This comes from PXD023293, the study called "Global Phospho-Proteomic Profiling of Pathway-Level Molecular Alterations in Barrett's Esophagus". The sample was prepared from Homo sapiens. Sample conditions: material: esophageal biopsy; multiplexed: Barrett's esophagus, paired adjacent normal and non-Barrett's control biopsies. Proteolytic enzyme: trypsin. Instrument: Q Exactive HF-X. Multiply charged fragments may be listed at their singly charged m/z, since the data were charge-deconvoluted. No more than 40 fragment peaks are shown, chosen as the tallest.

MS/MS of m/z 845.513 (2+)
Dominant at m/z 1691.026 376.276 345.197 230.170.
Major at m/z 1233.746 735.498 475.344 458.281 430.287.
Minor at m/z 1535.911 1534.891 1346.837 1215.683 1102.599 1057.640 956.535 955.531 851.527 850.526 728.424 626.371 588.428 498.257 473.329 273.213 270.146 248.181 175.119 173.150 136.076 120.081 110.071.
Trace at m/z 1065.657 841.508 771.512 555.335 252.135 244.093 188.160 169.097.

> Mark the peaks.
b1: 345.197
tag ion: 230.170
y1: 376.276
b2: 458.281
a2: 430.287
y2: 475.344
y4: 735.498
b7 isotope: 956.535
imm F: 120.081
b7: 955.531
b8: 1102.599
b4: 626.371
internal PAT: 270.146
internal PATID: 498.257
y3: 588.428
b9: 1215.683
y5: 850.526
internal PA: 169.097
internal PAT-H2O: 252.135
b3: 555.335

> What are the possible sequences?
- [+229.1629]-DLPATIDFIVK[+229.1629] | 99%

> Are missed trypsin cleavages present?
No missed cleavages.

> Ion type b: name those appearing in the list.
b1, b2, b3, b4, b7, b8 and b9.

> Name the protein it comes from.
Gastric triacylglycerol lipase (LIPF, P07098), residues 149 to 159.

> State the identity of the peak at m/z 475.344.
Ion y2 is the peak at m/z 475.344: the last 2 residues (VK), charge 1+.